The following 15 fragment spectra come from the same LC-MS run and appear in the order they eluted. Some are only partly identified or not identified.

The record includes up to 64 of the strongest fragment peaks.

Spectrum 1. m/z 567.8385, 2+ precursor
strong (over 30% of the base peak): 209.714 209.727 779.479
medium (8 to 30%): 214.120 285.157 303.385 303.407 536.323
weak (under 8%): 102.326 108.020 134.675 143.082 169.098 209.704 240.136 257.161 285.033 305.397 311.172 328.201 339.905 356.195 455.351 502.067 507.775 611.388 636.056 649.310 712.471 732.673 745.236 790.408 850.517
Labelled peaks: 611.388 y6+; 779.479 y8+; 850.517 y9+; 143.082 b2+; 214.120 b3+; 285.157 b4+; 356.195 b5+; 257.161 a4+; 328.201 a5+; 240.136 internal AAP; 311.172 internal AAAP; 536.323 internal PAPAAK
Potential peptides: {"AAAAAPAPAAKPK": "80%"}

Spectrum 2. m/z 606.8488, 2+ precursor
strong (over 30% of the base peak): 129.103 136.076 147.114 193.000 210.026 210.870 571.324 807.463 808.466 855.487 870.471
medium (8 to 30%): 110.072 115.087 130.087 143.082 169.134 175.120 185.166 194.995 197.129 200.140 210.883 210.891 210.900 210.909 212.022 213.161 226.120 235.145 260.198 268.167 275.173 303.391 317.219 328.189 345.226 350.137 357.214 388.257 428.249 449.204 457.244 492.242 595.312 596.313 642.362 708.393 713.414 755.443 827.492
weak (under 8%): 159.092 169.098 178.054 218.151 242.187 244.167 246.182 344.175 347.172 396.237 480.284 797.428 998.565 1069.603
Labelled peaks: 175.120 y1+; 345.226 y3+; 571.324 y5+; 642.362 y6+; 755.443 y7+; 870.471 y8+; 998.565 y9+; 1069.603 y10+; 143.082 b2+; 457.244 b5+; 115.087 a2+
Potential peptides: {"AAAKDLAPEGIR via the M+1 peak": "99%"}

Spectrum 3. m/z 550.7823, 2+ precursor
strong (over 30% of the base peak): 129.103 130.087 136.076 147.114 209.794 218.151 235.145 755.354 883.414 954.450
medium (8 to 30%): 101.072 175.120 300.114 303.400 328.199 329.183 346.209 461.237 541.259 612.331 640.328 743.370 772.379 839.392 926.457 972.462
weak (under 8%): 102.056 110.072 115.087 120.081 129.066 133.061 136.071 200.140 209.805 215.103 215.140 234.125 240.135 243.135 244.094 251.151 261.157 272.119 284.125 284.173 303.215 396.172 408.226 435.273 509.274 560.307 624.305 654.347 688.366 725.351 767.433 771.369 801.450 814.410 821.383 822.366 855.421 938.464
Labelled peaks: 147.114 y1+; 218.151 y2+; 346.209 y3+; 461.237 y4+; 560.307 y5+; 688.366 y6+; 801.450 y7+; 300.114 b2+; 541.259 b4+; 640.328 b5+; 755.354 b6+; 883.414 b7+; 954.450 b8+; 129.103 y1-H2O+; 130.087 y1-NH3+; 200.140 y2-H2O+; 328.199 y3-H2O+; 329.183 y3-NH3+; 396.172 b3-NH3+; 272.119 a2+; 612.331 a5+; 855.421 a7+; 926.457 a8+; 215.103 internal VD; 244.094 internal DQ; 101.072 imm Q
Potential peptides: {"C[Pyro-carbamidomethyl]RLQVDQAK": "75%"}

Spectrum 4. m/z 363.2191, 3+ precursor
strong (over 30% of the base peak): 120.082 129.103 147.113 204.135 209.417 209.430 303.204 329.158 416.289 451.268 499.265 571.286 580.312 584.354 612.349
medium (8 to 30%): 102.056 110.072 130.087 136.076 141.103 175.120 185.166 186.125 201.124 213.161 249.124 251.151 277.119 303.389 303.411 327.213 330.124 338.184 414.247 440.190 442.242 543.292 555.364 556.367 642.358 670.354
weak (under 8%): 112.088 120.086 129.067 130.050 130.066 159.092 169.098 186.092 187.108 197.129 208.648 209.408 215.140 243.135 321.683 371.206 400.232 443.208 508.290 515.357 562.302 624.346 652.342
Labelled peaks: 147.113 y1+; 204.135 y2+; 303.204 y3+; 416.289 y4+; 208.648 y4++; 515.357 y5+; 329.158 b3+; 442.242 b4+; 571.286 b5+; 670.354 b6+; 129.103 y1-H2O+; 130.087 y1-NH3+; 186.125 y2-H2O+; 187.108 y2-NH3+; 652.342 b6-H2O+; 414.247 a4+; 543.292 a5+; 642.358 a6+; 102.056 imm E; 112.088 imm R-NH3
Potential peptides: {"GDRIEVLVGK via the M+2 peak": "99%"}

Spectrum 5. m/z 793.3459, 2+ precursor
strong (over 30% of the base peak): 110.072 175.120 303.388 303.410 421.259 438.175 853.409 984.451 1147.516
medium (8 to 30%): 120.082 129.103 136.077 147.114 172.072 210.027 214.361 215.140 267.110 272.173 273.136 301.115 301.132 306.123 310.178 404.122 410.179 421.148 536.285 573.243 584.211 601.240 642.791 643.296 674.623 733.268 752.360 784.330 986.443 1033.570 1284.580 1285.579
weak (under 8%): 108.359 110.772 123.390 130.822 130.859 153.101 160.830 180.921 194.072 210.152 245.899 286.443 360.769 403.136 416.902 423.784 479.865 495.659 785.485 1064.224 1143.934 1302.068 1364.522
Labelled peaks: 175.120 y1+; 421.259 y3+; 536.285 y4+; 752.360 y6+; 853.409 y7+; 984.451 y8+; 1147.516 y9+; 1284.580 y10+; 642.791 y10++; 172.072 b2+; 301.115 b3+; 438.175 b4+; 601.240 b5+; 421.148 b4-NH3+; 584.211 b5-NH3+; 410.179 a4+; 573.243 a5+; 784.330 prec-NH3++; 267.110 internal EH; 273.136 internal HY-CO; 301.132 internal HY; 110.072 imm H; 120.082 imm F; 136.077 imm Y; 643.296 y10++ iso1; 1285.579 y10+ iso1
Potential peptides: {"NGEHYMTSEDFVR via the M+1 peak": "99%"}

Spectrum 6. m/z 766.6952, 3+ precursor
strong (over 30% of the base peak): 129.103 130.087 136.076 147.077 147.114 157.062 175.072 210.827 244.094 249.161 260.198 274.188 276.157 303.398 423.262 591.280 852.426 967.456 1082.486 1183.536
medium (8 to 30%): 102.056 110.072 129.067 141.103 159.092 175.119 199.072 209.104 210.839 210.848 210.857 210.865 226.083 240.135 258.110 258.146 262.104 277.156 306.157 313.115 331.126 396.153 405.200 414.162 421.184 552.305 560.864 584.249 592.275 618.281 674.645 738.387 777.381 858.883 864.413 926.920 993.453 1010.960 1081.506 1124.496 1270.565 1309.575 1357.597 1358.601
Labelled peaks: 147.114 y1+; 276.157 y2+; 405.200 y3+; 591.280 y4+; 777.381 y6+; 864.413 y7+; 993.453 y8+; 1124.496 y9+; 1309.575 y11+; 926.920 y15++; 1010.960 y17++; 277.156 b2+; 129.103 y1-H2O+; 130.087 y1-NH3+; 258.146 y2-H2O+; 249.161 a2+; 306.157 internal PAH; 421.184 internal PAHD; 584.249 internal PAHDY; 102.056 imm E; 110.072 imm H; 136.076 imm Y; 159.092 imm W
Potential peptides: {"IYPAHDYKGQMESSVWEEK via the M+1 peak": "99%"}

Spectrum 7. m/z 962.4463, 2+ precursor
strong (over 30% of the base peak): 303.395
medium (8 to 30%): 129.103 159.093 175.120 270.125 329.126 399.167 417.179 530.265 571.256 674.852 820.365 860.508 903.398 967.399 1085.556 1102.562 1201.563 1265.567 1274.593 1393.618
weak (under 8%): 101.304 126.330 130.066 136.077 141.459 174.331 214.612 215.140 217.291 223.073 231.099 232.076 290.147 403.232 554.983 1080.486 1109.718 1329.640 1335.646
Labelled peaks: 175.120 y1+; 290.147 y2+; 403.232 y3+; 820.365 y6+; 967.399 y7+; 1080.486 y8+; 1265.567 y10+; 1393.618 y11+; 417.179 b3+; 530.265 b4+; 903.398 y7-CH4SO+; 1201.563 y10-CH4SO+; 270.125 b2-H2O+; 399.167 b3-H2O+; 159.093 imm W
Potential peptides: {"WTELQGQLM[Oxidation]C[Carbamidomethyl]EQLDR via the M+1 peak": "99%"}

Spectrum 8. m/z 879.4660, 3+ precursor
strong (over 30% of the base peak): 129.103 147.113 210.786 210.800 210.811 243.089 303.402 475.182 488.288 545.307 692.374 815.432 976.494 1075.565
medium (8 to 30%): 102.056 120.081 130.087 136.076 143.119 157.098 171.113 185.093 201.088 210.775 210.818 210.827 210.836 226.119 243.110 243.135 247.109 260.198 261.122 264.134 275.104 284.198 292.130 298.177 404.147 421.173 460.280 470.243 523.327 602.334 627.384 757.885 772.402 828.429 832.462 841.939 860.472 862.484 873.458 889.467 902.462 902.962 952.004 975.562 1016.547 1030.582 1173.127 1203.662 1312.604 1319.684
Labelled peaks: 147.113 y1+; 260.198 y2+; 460.280 y4+; 889.467 y8+; 976.494 y9+; 1075.565 y10+; 1203.662 y11+; 602.334 y11++; 772.402 y14++; 902.462 y16++; 952.004 y17++; 292.130 b2+; 421.173 b3+; 832.462 b7+; 129.103 y1-H2O+; 130.087 y1-NH3+; 275.104 b2-NH3+; 404.147 b3-NH3+; 475.182 b4-NH3+; 815.432 b7-NH3+; 264.134 a2+; 873.458 prec-NH3+++; 488.288 internal KVPY; 102.056 imm E; 136.076 imm Y; 902.962 y16++ iso1
Potential peptides: {"QYEALKVPYPQDKVSSQVDAEIK via the M+1 peak": "99%"}

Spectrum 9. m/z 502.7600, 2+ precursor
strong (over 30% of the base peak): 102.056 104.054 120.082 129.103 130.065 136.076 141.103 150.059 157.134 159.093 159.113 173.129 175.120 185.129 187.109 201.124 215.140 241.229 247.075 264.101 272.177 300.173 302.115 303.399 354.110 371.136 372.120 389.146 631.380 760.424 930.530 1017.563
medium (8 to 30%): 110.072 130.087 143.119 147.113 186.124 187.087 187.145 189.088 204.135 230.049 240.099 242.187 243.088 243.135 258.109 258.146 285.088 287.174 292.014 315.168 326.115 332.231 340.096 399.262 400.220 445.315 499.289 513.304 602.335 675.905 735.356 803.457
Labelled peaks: 150.059 y1+; 264.101 y2+; 185.129 b2+; 399.262 b4+; 513.304 b6+; 247.075 y2-NH3+; 157.134 a2+; 102.056 imm E; 104.054 imm M
Potential peptides: {"IALTGGVENM": "85%"}

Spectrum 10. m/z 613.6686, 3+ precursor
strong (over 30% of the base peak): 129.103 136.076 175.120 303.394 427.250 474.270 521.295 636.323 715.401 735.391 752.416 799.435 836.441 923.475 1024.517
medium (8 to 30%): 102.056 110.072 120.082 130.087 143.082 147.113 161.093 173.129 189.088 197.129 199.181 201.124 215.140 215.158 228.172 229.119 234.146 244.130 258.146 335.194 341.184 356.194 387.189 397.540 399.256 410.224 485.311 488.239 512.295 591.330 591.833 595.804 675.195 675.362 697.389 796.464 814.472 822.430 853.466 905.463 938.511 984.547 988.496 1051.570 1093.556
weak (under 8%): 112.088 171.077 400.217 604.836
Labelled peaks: 147.113 y1+; 234.146 y2+; 335.194 y3+; 521.295 y5+; 636.323 y6+; 735.391 y7+; 836.441 y8+; 923.475 y9+; 1024.517 y10+; 228.172 b2+; 485.311 b5+; 715.401 b7+; 814.472 b8+; 129.103 y1-H2O+; 130.087 y1-NH3+; 905.463 y9-H2O+; 697.389 b7-H2O+; 796.464 b8-H2O+; 984.547 b10-H2O+; 258.146 internal SGI; 387.189 internal SGIE; 102.056 imm E
Potential peptides: {"VKSGIETVTSTVDSVTSK via the M+1 peak": "99%"}

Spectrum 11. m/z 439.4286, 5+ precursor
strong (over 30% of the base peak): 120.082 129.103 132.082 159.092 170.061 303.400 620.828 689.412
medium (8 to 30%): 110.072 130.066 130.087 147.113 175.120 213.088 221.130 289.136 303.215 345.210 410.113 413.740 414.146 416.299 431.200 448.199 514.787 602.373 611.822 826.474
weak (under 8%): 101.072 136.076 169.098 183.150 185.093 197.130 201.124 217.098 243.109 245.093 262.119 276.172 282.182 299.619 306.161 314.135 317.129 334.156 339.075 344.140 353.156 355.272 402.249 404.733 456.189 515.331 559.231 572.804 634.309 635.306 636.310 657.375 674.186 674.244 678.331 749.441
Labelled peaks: 175.120 y1+; 303.215 y2+; 416.299 y3+; 689.412 y5+; 345.210 y5++; 826.474 y6+; 413.740 y6++; 514.787 y8++; 620.828 y10++; 334.156 b2+; 448.199 b3+; 404.733 y6-H2O++; 611.822 y10-H2O++; 559.231 b4-NH3+; 306.161 a2+; 185.093 internal PD-CO; 213.088 internal PD; 243.109 internal NQ; 262.119 internal FN; 276.172 internal FK; 314.135 internal PDT; 101.072 imm Q; 110.072 imm H; 120.082 imm F; 159.092 imm W
Potential peptides: {"WFNQTFKPDTTHSWLKR via the M+1 peak": "98%"}

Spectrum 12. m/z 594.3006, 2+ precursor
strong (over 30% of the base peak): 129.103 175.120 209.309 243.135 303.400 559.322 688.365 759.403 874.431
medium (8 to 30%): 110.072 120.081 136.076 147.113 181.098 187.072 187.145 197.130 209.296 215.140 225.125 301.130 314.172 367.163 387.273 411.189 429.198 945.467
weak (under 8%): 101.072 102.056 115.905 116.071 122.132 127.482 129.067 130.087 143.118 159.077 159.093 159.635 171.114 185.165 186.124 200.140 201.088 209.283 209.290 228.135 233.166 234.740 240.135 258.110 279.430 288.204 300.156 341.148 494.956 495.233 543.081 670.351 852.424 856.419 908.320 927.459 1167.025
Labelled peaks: 175.120 y1+; 288.204 y2+; 387.273 y3+; 559.322 y5+; 688.365 y6+; 759.403 y7+; 874.431 y8+; 945.467 y9+; 243.135 b2+; 314.172 b3+; 429.198 b4+; 670.351 y6-H2O+; 856.419 y8-H2O+; 927.459 y9-H2O+; 225.125 b2-H2O+; 411.189 b4-H2O+; 102.056 a1+; 215.140 a2+; 159.077 internal AD-CO; 187.072 internal AD; 201.088 internal AE; 258.110 internal ADA; 300.156 internal LAD
Potential peptides: {"[Formyl]-TLADAEGDVLR": "80%"}

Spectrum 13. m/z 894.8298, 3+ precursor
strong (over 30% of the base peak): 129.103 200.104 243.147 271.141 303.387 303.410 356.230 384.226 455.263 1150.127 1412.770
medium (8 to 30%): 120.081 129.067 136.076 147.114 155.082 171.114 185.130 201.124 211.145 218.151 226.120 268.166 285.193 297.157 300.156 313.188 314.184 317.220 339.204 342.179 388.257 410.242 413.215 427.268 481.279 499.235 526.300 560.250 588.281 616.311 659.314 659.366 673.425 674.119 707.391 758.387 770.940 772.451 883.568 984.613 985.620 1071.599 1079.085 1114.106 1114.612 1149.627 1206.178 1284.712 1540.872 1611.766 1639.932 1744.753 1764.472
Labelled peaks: 147.114 y1+; 218.151 y2+; 317.220 y3+; 388.257 y4+; 673.425 y7+; 883.568 y9+; 984.613 y10+; 1412.770 y14+; 1540.872 y15+; 770.940 y15++; 1639.932 y16+; 1114.106 y22++; 1149.627 y23++; 1206.178 y24++; 129.067 b2+; 200.104 b3+; 271.141 b4+; 384.226 b5+; 455.263 b6+; 526.300 b7+; 129.103 y1-H2O+; 201.124 y2-NH3+; 243.147 a4+; 356.230 a5+; 427.268 a6+; 313.188 internal KPS; 985.620 y10+ iso1; 1114.612 y22++ iso1; 1150.127 y23++ iso1
Potential peptides: {"AGAALAAGC[Carbamidomethyl]TVVVKPSEDTPLTALAVAK via the M+1 peak": "99%"}

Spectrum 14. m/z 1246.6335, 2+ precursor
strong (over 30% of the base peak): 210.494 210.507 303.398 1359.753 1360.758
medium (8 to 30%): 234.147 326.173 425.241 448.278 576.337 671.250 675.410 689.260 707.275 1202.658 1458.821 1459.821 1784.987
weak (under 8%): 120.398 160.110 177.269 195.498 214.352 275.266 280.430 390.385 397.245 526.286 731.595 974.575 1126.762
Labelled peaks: 234.147 y2+; 448.278 y4+; 576.337 y5+; 675.410 y6+; 1359.753 y13+; 1458.821 y14+; 707.275 b8+; 689.260 b8-H2O+; 326.173 internal PLD; 425.241 internal PLDV; 1360.758 y13+ iso1; 1459.821 y14+ iso1
Potential peptides: {"TDMGGSSAPLDVPTSTGQIVQTISK via the M+2 peak": "90%"}

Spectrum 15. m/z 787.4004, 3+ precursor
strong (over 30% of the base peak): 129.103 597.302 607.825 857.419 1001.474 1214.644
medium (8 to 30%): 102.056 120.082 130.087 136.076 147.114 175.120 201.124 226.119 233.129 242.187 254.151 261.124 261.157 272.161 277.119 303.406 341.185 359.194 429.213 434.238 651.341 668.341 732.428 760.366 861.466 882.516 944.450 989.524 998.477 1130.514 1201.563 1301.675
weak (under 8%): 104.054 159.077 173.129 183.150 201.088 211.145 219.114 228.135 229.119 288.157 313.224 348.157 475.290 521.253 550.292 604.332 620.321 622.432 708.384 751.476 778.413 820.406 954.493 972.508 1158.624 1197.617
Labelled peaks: 175.120 y1+; 434.238 y4+; 597.302 y5+; 760.366 y6+; 857.419 y7+; 429.213 y7++; 944.450 y8+; 1001.474 y9+; 1130.514 y10+; 1201.563 y11+; 242.187 b2+; 313.224 b3+; 622.432 b6+; 751.476 b7+; 882.516 b8+; 1158.624 b10+; 998.477 b18-NH3++; 183.150 internal PI-CO; 201.088 internal EA; 201.124 internal VE-CO; 211.145 internal PI; 229.119 internal VE; 233.129 internal PY-CO; 261.124 internal PY; 277.119 internal FE; 348.157 internal FEA; 102.056 imm E; 104.054 imm M; 120.082 imm F; 136.076 imm Y
Potential peptides: {"LKAPIVEMFEAEGSPYYSTAR via the M+1 peak": "99%"}

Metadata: The sample derives from Drosophila melanogaster. The protease used was trypsin. Tandem mass spectra were obtained by HCD.